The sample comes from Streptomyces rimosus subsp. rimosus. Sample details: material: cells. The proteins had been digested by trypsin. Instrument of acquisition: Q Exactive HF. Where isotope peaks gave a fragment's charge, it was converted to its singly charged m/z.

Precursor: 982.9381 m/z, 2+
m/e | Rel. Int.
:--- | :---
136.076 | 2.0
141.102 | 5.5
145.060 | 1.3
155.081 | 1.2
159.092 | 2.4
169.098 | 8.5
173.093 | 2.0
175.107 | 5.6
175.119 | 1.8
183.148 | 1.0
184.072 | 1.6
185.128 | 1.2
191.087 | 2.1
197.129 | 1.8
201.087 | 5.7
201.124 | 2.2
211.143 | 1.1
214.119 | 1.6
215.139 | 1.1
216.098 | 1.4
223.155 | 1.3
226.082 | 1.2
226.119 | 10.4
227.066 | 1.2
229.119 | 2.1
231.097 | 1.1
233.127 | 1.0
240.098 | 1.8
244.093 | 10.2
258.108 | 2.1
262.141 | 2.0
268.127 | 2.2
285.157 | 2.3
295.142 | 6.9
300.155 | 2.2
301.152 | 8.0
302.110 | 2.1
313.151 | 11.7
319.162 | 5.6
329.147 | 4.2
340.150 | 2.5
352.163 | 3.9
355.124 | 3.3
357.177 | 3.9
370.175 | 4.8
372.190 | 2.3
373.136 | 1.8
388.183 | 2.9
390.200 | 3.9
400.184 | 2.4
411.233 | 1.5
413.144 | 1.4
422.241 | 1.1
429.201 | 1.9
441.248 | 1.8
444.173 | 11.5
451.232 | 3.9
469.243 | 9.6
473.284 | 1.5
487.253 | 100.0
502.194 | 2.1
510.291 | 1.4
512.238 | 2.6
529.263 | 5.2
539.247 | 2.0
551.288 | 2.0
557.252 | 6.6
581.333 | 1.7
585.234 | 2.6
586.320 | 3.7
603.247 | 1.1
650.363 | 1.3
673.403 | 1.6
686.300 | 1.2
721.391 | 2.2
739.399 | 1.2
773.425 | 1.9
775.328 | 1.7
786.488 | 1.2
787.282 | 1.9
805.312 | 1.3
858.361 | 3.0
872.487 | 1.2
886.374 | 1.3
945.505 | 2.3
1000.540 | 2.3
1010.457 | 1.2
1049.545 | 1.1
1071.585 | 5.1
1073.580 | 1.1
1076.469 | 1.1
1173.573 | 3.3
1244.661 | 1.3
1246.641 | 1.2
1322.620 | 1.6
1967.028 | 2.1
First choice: AEQDLW[+31.9898]TEATDSVPAGSGV - good
Chemical formula: C82H125N21O35
Precursor mass error: -1.6 ppm
Intensity explained: 70%
Backbone bonds with an ion: 11 of 18
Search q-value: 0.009
Protein match: Secreted protein (SRIMR7_19765, A0ABY3Z354)
Residues: 26-44
Order taken from the database: A1-E2, T7-S12, G18-V19
Ion assignments:
141.102  int(PA-CO)
145.060  int(GS)
159.092  imm W
169.098  int(PA)
173.093  a2
175.107  y2
197.129  int(VP)
201.087  b2
201.124  int(DL-CO)
216.098  int(AGS)
226.119  int(PAG)
229.119  int(DL)
231.097  int(TE)
240.098  int(EQ-H2O)
244.093  int(QD)
258.108  int(EQ)
262.141  y3
301.152  a3
313.151  int(PAGS)
319.162  y4
329.147  b3
355.124  int(EQD-H2O)
357.177  int(QDL)
370.175  int(PAGSG)
372.190  y5-H2O
373.136  int(EQD)
390.200  y5
444.173  b4
469.243  y6-H2O
487.253  y6
529.263  a5
539.247  b5-H2O
557.252  b5
586.320  y7
775.328  b6
858.361  b7-H2O